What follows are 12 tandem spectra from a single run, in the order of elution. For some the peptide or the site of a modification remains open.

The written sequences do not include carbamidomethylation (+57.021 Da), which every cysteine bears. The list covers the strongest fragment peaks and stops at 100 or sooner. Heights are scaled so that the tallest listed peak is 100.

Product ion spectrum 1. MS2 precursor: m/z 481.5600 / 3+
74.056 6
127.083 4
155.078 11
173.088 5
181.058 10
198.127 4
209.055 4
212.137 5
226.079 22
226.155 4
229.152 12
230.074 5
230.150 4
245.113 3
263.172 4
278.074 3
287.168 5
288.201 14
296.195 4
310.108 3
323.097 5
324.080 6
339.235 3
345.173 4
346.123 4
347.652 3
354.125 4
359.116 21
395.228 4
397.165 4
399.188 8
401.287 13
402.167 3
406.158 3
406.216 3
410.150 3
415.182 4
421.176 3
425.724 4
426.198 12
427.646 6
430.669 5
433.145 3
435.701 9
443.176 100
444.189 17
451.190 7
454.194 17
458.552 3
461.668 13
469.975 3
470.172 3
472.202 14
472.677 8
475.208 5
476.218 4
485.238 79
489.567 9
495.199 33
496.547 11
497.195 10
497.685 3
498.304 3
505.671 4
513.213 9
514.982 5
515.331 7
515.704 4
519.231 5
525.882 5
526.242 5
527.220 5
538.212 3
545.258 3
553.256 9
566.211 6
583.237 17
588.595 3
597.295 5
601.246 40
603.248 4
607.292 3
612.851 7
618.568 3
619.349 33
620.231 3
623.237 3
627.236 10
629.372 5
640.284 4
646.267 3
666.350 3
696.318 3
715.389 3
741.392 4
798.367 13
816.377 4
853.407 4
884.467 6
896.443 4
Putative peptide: no reliable match
Measured neutral mass: 1441.658 Da

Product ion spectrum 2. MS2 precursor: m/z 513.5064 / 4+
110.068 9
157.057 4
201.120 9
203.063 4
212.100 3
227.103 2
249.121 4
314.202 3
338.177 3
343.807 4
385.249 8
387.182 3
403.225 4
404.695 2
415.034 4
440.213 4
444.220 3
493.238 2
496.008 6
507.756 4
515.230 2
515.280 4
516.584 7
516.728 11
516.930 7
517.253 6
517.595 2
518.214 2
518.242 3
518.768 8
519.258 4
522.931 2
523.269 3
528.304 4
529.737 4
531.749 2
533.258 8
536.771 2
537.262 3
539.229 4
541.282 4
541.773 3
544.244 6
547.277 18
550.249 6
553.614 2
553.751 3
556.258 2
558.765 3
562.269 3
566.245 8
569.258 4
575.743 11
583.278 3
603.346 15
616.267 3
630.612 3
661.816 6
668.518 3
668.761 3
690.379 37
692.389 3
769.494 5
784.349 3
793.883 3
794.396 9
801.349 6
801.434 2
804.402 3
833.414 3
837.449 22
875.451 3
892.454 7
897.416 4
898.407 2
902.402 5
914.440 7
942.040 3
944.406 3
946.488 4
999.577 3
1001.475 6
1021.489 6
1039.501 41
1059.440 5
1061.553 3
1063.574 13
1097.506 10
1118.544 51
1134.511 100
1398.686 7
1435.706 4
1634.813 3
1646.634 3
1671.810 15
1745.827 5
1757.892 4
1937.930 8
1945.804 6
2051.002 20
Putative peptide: unknown
Measured neutral mass: 2049.996 Da

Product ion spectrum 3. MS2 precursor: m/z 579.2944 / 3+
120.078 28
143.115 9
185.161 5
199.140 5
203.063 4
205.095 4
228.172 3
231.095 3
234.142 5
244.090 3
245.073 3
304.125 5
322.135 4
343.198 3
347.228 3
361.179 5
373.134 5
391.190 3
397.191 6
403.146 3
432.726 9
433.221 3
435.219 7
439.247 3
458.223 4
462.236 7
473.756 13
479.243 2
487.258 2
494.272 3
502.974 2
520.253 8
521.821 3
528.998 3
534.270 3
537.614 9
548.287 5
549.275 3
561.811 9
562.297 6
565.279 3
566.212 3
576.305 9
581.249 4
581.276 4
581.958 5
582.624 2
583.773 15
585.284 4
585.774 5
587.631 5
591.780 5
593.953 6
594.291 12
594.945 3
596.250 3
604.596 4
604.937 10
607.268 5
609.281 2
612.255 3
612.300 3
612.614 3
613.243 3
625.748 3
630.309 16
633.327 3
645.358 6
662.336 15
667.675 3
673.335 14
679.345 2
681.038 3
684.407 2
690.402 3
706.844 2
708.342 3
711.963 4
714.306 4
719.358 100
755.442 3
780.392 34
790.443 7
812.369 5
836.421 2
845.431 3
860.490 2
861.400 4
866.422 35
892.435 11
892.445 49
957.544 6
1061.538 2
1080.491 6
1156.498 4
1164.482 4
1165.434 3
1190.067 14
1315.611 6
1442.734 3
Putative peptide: unknown
Measured neutral mass: 1734.861 Da

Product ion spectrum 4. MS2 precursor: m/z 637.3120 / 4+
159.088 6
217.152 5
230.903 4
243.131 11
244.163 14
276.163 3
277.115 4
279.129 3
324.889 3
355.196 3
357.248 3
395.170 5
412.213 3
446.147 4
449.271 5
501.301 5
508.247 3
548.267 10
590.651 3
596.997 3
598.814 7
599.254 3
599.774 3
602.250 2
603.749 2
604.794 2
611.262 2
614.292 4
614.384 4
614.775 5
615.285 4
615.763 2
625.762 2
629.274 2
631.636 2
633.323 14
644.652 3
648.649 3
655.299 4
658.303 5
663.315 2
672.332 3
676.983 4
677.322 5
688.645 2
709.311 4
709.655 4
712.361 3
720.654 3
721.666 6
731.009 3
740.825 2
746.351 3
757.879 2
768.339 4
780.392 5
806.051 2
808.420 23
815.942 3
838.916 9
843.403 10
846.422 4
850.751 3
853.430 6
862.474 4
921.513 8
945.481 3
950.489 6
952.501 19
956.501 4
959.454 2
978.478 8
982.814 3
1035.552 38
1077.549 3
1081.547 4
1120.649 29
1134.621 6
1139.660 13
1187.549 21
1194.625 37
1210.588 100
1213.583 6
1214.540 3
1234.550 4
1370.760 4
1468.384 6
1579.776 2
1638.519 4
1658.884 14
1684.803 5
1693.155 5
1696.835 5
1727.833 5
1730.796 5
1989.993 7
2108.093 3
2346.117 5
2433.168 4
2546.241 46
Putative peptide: no peptide assigned
Measured neutral mass: 2545.219 Da

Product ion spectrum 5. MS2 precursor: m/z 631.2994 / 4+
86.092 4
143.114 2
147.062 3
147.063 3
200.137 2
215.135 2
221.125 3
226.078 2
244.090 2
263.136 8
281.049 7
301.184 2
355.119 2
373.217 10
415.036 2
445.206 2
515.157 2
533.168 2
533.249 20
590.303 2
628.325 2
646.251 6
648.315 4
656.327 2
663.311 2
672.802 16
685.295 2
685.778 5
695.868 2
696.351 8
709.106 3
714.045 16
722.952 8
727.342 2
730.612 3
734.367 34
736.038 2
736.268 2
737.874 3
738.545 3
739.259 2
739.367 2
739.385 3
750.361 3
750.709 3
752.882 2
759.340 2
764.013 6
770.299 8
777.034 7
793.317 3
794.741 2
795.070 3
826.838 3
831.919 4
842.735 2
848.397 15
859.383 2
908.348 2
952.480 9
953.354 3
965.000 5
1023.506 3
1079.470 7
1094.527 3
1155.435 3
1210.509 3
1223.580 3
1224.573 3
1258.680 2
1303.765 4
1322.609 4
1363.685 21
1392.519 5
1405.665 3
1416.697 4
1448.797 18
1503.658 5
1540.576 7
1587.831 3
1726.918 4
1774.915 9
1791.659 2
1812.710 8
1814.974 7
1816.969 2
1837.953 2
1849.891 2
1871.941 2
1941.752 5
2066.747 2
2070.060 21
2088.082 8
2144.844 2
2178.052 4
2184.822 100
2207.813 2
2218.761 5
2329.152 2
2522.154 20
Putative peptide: unknown
Measured neutral mass: 2521.168 Da

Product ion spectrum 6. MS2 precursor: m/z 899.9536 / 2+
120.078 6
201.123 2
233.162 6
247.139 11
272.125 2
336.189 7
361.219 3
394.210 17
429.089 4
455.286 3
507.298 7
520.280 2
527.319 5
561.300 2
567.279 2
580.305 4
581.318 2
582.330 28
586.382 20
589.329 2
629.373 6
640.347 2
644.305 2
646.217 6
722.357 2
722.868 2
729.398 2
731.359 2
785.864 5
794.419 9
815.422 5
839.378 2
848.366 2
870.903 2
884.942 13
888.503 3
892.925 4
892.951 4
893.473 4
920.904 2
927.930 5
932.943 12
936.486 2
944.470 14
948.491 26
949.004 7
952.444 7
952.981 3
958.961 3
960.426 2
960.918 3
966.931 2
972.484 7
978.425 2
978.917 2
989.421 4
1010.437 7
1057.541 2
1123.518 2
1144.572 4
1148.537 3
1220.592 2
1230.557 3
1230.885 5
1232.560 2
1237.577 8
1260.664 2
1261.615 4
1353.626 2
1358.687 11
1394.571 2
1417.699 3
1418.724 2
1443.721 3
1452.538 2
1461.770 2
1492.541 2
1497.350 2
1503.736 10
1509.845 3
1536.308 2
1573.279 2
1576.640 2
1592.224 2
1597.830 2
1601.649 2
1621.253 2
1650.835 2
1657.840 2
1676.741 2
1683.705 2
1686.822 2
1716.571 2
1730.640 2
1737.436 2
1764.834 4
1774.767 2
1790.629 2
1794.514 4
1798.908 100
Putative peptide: unassigned
Measured neutral mass: 1797.893 Da

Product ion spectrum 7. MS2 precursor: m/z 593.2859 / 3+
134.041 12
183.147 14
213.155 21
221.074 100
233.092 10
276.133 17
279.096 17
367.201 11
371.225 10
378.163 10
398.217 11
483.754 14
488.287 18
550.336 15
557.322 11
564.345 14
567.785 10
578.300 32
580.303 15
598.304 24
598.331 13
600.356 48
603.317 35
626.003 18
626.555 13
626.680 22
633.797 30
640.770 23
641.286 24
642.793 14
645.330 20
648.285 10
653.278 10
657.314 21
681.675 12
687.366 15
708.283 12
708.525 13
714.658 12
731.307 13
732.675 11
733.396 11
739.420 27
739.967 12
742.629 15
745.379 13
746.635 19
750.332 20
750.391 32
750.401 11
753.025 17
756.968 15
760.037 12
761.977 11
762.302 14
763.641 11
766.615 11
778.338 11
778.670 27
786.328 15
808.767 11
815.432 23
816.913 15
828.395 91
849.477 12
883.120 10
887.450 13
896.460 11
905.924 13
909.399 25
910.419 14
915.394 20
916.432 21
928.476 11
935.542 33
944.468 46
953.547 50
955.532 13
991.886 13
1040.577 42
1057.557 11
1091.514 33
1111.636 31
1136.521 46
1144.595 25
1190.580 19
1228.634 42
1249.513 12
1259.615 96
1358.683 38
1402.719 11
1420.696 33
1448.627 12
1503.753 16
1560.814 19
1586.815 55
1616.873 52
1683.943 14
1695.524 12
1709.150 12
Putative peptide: none found
Measured neutral mass: 1776.836 Da

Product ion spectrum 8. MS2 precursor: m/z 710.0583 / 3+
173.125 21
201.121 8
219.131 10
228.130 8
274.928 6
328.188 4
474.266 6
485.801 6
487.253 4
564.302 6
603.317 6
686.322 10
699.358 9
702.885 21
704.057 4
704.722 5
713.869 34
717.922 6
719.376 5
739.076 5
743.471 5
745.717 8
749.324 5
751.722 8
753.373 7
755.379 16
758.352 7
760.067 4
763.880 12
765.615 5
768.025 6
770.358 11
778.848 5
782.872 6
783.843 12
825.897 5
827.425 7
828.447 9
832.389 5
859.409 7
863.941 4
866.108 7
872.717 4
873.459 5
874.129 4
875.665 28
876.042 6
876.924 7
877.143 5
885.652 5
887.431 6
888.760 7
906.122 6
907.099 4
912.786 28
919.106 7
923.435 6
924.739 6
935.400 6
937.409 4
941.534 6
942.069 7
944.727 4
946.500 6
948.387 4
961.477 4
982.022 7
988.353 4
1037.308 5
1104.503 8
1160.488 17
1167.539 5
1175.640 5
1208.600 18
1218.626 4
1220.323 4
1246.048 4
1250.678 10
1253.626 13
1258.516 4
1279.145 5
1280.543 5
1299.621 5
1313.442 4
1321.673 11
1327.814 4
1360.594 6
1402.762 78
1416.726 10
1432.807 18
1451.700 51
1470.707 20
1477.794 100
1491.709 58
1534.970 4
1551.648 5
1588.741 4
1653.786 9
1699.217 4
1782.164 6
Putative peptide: KDINMGVAIDTPSGLTVAVVK
Assignment confidence: 0.35
Not ruled out: none close
Measured neutral mass: 2127.153 Da
Identified fragments:
173.13: y3^2+
485.80: y10^2+
704.06: precursor-H2O^3+

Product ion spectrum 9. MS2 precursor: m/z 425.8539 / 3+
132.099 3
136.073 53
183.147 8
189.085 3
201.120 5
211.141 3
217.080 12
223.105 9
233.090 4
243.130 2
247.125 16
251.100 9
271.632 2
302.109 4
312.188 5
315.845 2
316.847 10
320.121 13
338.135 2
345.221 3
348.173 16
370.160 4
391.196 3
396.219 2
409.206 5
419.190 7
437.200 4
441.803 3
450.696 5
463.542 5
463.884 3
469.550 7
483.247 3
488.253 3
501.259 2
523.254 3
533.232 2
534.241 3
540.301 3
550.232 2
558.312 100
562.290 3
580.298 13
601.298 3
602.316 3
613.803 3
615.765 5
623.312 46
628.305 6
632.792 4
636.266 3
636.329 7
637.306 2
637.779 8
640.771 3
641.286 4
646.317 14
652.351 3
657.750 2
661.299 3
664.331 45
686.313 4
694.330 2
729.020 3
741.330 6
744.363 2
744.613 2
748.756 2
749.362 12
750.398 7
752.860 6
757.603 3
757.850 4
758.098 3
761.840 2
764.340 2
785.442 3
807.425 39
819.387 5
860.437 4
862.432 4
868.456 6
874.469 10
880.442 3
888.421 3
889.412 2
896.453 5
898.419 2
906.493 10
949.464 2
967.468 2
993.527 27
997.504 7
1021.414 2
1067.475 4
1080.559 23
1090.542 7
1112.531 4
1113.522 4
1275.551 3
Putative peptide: not identified
Measured neutral mass: 1274.540 Da

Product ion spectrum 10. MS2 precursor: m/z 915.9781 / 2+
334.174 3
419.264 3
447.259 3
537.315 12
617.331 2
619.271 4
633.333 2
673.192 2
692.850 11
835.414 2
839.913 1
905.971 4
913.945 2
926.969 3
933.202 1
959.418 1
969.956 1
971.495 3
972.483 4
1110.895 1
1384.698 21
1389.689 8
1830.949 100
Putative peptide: IYGIPGDSLNPVMDAIR
Assignment confidence: 0.50
Not ruled out: none close
Measured neutral mass: 1829.942 Da
Identified fragments:
1830.95: precursor
1384.70: y13
692.85: y13^2+
447.26: b4
334.17: b3
419.26: a4

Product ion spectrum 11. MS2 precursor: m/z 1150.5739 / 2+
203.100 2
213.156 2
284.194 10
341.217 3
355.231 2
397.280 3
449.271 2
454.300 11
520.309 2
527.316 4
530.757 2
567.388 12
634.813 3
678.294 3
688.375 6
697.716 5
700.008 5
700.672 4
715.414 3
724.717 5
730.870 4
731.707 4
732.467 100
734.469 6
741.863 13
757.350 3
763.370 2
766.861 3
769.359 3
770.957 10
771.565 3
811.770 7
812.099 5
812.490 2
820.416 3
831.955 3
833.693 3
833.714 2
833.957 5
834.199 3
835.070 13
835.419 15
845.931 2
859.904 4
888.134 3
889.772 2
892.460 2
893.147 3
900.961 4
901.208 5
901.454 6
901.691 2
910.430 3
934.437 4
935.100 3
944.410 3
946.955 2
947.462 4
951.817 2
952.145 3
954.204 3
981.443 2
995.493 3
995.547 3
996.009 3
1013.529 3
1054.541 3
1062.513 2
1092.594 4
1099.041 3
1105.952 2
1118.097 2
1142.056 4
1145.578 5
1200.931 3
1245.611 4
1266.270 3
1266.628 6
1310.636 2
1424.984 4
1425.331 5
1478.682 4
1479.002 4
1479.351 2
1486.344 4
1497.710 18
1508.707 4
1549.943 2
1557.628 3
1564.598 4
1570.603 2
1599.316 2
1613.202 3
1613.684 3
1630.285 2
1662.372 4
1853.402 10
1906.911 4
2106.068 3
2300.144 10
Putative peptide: no peptide assigned
Measured neutral mass: 2299.133 Da

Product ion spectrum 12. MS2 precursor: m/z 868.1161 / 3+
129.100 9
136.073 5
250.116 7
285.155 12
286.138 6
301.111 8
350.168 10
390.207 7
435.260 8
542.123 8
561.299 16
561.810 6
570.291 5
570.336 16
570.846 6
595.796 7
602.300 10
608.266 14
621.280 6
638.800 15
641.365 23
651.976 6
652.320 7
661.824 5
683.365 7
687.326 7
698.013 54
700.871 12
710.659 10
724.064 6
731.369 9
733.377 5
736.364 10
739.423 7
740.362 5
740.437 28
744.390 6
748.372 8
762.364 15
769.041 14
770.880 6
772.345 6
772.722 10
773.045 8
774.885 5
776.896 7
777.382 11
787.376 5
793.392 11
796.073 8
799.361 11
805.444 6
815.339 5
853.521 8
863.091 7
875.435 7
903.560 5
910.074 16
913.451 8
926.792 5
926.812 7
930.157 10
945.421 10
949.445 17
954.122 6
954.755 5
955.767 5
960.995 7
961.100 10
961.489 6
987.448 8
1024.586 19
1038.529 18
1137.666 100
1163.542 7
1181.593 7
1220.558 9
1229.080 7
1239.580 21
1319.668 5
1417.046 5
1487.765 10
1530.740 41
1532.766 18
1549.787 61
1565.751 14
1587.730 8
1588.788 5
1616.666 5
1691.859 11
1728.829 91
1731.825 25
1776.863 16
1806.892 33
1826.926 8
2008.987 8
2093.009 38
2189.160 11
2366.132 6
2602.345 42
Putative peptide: no confident match
Measured neutral mass: 2601.326 Da

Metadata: organism=Cuniculiplasma divulgatum. The study asks how the acidophilic archaeon Cuniculiplasma divulgatum responds to a short cold shock. Triplicate exponential cultures grown at 37 °C were split; one half was placed at 0 °C for 3 h while the other half stayed at 37 °C, and intracellular proteomes were compared by label-free quantification. The proteins underwent trypsin digestion.